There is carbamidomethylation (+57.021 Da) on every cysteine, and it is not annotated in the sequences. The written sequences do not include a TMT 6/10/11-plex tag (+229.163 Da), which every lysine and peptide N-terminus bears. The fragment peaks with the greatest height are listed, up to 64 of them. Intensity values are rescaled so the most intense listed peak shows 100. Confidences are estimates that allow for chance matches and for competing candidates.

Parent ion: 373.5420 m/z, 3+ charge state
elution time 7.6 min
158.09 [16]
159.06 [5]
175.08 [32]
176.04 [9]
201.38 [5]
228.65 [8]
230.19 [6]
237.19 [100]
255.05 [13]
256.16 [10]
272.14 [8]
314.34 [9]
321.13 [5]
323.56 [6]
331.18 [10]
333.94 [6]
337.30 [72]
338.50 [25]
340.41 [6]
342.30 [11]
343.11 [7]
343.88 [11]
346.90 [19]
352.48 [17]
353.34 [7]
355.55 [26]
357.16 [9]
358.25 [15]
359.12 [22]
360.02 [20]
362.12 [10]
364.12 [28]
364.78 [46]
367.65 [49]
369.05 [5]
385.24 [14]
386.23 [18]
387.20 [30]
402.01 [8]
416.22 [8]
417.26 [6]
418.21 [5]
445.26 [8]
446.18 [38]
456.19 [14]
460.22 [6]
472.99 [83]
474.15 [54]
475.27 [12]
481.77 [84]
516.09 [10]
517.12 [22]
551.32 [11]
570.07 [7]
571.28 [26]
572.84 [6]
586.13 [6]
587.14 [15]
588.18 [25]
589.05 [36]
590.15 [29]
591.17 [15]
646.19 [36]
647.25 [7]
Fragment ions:
* 175.08 = y1
* 237.19 = y4^2
* 323.56 = b4^2
* 331.18 = y2
* 337.30 = y6^2
* 359.12 = b5^2
* 367.65 = prec-18^3
* 402.01 = y3 or y7^2
* 446.18 = b2
* 472.99 = b7^2 or y4
* 517.12 = b3
* 646.19 = b4
* 647.25 = b4 isotope
Interpretation: SEAEAARR [99%]
PTMs: only the fixed ones; Calculated mass: 1117.6043 Da; Mass error: -0.1 ppm; Intensity explained: 37%; Protein match: Plectin (Plec, Q9QXS1); Protein's organism: Mus musculus; Measured neutral mass: 1117.604 Da

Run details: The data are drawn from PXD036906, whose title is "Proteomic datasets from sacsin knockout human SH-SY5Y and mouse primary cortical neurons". Organism(s): Mus musculus. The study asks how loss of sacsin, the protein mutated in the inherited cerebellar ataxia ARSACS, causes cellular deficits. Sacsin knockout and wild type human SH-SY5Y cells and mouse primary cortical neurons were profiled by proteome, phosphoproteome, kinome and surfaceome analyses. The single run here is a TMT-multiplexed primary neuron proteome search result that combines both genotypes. Proteolysis was carried out with trypsin. Fragmentation technique: CID. The fragment scans are low resolution (about ±0.5 m/z).